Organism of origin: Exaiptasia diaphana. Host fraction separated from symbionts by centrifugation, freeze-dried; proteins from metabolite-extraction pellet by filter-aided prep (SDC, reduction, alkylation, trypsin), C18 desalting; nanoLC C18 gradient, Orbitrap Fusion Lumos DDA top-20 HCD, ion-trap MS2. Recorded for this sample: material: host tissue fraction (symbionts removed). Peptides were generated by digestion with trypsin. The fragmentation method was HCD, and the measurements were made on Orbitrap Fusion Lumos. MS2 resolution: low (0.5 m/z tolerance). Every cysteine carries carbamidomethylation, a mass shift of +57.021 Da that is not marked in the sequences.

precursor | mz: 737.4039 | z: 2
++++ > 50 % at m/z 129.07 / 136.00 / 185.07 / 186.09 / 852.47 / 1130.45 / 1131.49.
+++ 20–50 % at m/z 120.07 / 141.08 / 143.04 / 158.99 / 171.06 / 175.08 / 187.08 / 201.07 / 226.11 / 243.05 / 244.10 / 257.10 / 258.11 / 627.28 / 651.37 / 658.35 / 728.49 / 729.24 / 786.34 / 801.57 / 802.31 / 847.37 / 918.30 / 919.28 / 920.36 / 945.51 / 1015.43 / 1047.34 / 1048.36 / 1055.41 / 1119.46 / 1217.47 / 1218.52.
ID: no reliable match
Observed mass: 1472.793 Da